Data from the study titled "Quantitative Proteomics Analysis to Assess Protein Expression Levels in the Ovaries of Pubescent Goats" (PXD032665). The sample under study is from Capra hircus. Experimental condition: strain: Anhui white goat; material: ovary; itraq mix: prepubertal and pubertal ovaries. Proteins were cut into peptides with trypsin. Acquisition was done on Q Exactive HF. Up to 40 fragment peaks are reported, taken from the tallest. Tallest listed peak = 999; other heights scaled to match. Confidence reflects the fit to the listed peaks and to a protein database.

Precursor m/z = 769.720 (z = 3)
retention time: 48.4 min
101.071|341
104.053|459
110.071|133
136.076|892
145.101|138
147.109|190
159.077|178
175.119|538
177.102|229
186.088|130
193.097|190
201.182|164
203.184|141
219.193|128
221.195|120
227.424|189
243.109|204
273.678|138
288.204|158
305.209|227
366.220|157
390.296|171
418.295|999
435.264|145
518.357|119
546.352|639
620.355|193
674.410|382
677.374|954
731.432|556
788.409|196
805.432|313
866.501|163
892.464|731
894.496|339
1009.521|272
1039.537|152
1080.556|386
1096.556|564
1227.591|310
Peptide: [+304.2054]-LQQGYN[+0.9840]AMGFSQGGQFLR
Probability: 99%
Mods: an iTRAQ 8-plex tag on the N-terminus and deamidation on N6; Share of listed intensity explained: 82%; Bonds covered: 16 of 17; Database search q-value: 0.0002; Taxon: Capra hircus; Measured neutral mass: 2306.138 Da
Fragment assignments:
- 175.119: y1
- 288.204: y2
- 435.264: y3
- 620.355: y5
- 677.374: y6
- 805.432: y7
- 892.464: y8
- 1039.537: y9
- 1096.556: y10
- 1227.591: y11
- 418.295: b1
- 546.352: b2
- 674.410: b3
- 731.432: b4
- 894.496: b5
- 1009.521: b6
- 1080.556: b7
- 788.409: y7-NH3
- 390.296: a1
- 518.357: a2
- 866.501: a5
- 186.088: QG internal
- 243.109: QGG internal
- 101.071: Imm-Q
- 104.053: Imm-M
- 136.076: Imm-Y